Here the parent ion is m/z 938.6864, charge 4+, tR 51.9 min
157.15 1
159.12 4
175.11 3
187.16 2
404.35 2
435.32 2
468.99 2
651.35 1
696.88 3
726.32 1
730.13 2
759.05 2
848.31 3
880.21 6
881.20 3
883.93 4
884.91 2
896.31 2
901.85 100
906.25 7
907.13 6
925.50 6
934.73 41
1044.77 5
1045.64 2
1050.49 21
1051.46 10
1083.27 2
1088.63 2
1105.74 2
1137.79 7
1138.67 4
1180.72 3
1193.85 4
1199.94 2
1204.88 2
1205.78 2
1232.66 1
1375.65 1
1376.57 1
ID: RGPGYTSESDHRDELSDWSLAPTEEERESFLR (prob. 90%)
Modified residues: none | Chemical formula: C159H239N47O59 | Calculated mass: 3750.7146 Da | Error: +0.5 ppm | Share of listed intensity explained: 59% | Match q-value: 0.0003 | Source protein: Isoform 2 of Fragile X messenger ribonucleoprotein 1 (Fmr1, P35922-2) | Position in protein: 483-514
Matched peaks: 159.12 immonium W, 175.11 y1, 651.35 y5, 696.88 y11++, 848.31 b8, 901.85 y22+++, 925.50 y15++, 1044.77 b18++, 1050.49 b10, 1051.46 b10 M+1, 1083.27 y18++, 1088.63 b19++, 1180.72 b21++

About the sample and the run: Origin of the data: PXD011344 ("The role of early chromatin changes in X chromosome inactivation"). Sample: Mus musculus. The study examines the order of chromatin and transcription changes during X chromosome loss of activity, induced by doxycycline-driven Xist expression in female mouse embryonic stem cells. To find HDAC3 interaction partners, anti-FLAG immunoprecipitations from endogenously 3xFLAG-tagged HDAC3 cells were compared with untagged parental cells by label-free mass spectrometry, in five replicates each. Enzyme used for proteolysis: trypsin. Which instrument and fragmentation? Orbitrap Fusion and HCD. Fragment tolerance: 0.5 m/z.